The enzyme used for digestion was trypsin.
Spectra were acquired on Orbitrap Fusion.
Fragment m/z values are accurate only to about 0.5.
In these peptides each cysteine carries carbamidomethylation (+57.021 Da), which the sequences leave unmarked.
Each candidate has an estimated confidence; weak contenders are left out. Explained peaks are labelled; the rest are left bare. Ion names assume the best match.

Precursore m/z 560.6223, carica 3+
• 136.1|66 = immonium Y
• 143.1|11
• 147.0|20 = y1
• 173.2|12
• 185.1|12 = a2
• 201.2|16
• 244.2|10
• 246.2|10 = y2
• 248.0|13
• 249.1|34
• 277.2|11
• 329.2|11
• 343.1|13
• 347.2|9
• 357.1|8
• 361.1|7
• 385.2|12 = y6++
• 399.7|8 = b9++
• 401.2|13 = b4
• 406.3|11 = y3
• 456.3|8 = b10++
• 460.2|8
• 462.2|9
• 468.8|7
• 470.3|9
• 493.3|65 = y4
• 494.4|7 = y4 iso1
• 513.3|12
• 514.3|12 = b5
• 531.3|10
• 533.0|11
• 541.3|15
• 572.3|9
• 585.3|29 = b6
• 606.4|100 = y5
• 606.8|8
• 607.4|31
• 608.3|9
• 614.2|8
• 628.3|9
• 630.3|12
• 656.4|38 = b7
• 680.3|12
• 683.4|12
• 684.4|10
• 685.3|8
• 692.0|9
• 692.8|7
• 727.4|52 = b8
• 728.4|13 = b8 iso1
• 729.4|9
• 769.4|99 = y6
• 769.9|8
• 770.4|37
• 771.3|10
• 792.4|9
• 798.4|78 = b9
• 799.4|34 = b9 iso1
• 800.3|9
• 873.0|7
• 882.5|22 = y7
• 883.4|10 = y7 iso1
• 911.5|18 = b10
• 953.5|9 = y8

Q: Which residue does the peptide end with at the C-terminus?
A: Lysine, written K.

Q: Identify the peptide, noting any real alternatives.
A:
1) DPMGLAAAALYLSCVK, 0.99

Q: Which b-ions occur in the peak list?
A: b4, b5, b6, b7, b8, b9 and b10.

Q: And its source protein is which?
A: Transcription initiation factor IIB (tfb, A9A511), residues 252 to 267.

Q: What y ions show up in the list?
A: y1, y2, y3, y4, y5, y6, y7 and y8.

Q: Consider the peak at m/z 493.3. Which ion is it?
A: The identity of the m/z 493.3 peak is y4: the last 4 residues (SCVK), charge 1+.